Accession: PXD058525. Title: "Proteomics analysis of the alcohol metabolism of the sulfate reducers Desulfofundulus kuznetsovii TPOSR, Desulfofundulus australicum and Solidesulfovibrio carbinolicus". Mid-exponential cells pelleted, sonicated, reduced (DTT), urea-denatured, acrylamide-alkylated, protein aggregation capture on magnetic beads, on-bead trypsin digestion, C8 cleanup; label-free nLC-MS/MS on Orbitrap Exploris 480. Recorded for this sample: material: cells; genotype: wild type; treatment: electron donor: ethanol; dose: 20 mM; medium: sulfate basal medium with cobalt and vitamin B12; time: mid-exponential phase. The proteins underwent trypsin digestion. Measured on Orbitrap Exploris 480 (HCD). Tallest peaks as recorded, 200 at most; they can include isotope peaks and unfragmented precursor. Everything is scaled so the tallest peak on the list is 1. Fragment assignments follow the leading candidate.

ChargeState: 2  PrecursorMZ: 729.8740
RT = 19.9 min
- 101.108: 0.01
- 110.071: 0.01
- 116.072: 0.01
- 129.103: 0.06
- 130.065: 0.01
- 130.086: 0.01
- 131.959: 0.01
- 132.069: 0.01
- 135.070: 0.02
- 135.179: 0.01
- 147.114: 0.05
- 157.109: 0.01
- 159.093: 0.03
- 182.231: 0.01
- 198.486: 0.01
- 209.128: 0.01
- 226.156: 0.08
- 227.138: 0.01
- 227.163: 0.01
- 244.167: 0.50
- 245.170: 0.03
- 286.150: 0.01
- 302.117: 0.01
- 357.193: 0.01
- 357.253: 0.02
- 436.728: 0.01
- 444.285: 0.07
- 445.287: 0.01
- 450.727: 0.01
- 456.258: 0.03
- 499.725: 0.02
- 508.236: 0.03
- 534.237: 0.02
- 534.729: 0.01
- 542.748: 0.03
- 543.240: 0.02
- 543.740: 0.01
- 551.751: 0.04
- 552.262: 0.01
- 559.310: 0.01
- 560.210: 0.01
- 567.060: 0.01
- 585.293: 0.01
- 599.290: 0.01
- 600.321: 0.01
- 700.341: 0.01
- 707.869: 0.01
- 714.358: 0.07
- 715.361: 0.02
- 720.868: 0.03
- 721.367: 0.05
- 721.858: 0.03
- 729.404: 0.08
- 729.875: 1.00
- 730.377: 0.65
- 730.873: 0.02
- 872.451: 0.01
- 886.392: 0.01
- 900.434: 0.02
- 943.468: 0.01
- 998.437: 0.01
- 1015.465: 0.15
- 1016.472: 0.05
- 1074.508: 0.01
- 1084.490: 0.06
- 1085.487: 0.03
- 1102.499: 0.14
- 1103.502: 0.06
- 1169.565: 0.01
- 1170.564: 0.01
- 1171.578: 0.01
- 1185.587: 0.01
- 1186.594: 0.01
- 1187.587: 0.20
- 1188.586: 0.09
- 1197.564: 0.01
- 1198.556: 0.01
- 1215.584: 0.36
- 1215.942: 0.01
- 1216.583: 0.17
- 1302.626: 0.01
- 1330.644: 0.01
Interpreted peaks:
y1	147.11
y2	244.17
y3	357.25
y4	444.29
y5	559.31
y12	1302.63
b2	286.15
b3	357.19
b4	456.26
b6	600.32
b7	714.36
b8	900.43
b8^2+	450.73
b9	1015.47
b9^2+	508.24
b10	1102.50
b10^2+	551.75
b11	1215.58
y1-18	129.10
y1-17	130.09
y2-18	226.16
y2-17	227.14
b9-17	998.44
b9-17^2+	499.73
b10-18	1084.49
b10-18^2+	542.75
b10-17^2+	543.24
b11-18	1197.56
b11-17	1198.56
b11-18^2+	599.29
a10	1074.51
a11	1187.59
parent-18^2+	720.87
parent-17^2+	721.37
parent^2+	729.88
int(WD)	302.12
imm(K)	101.11
imm(W)	159.09
y2 13C	245.17
y4 13C	445.29
b10-17^2+ 13C	543.74
b7 13C	715.36
parent^2+ 13C	730.38
parent^2+ 13C2	730.87
b9 13C	1016.47
b10-18 13C	1085.49
b10 13C	1103.50
a11 13C	1188.59
b11 13C	1216.58
Match: REAVSGNWDSLPK - 99%
Precursor error: +4.9 ppm; Cleavages seen: 11 of 12; Protein: FMN-binding glutamate synthase family protein (C3Y92_08075, A0A4P6HPT4); Location: 433-445; Precursor neutral mass: 1457.733 Da